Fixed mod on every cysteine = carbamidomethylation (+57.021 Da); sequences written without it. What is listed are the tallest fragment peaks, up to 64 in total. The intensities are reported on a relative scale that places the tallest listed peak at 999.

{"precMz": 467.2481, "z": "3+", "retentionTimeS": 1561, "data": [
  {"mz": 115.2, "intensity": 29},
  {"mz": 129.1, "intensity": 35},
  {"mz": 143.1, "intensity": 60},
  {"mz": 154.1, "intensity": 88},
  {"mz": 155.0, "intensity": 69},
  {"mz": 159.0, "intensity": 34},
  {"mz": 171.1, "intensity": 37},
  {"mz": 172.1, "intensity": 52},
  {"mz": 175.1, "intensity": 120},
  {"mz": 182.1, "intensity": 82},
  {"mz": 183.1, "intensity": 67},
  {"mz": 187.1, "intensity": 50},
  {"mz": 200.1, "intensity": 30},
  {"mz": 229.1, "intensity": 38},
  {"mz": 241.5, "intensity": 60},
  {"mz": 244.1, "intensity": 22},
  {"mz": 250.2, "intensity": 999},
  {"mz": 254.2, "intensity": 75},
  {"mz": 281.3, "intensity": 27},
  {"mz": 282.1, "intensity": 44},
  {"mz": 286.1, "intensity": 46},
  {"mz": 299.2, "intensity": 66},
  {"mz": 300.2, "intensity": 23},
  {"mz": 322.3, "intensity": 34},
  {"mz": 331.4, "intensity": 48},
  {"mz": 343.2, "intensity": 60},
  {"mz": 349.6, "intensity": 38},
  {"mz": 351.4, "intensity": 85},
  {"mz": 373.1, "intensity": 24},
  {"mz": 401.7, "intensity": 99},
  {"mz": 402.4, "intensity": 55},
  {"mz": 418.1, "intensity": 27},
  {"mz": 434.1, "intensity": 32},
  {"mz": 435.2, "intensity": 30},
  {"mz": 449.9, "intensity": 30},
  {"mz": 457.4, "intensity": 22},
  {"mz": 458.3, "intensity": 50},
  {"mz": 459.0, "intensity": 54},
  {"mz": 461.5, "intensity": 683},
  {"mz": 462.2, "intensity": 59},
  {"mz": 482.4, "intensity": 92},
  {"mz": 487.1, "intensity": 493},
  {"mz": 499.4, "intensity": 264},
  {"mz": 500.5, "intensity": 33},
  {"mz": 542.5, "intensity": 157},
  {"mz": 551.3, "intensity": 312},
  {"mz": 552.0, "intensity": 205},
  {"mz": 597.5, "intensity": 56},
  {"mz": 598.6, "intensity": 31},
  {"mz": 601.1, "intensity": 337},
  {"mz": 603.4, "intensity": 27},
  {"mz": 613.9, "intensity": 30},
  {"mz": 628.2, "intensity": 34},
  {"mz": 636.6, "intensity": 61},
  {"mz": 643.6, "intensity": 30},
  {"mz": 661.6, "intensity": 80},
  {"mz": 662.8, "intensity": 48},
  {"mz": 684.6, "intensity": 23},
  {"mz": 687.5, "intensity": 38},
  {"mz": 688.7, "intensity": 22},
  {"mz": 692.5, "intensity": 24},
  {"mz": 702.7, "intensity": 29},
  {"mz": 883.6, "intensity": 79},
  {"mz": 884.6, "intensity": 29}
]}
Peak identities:
y4++	250.2
p-H2O+++	461.5
y9++	487.1
y11++	601.1
y10++	551.3
y4	499.4
y10-H2O++	542.5
y1	175.1
y7++	401.7
y4-NH3	482.4
y6++	351.4
b2-H2O	182.1
b3	299.2
y3	402.4
a2	172.1
y8++	458.3
y2	331.4
y4 isotope	500.5
b2	200.1
Interpretation: QAVEGLTSDPARR (0.99)
Modifications: none
Theoretical neutral mass: 1398.7215 Da
Precursor error: +0.7 ppm
Bond coverage: 10 of 12
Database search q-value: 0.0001
Taxon: Methylorubrum extorquens
Observed mass: 1398.722 Da
Order not shown by the fragments: Q1-A2, S8-D9

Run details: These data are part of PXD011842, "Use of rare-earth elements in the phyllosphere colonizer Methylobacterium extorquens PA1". This one is from Methylorubrum extorquens PA1. Sample conditions: strain: PA1; material: bacterial cells. The peptides come from proteins digested with trypsin. The fragmentation method was HCD, and the measurements were made on Orbitrap Fusion. Fragment masses are of low resolution, good to about 0.5 m/z.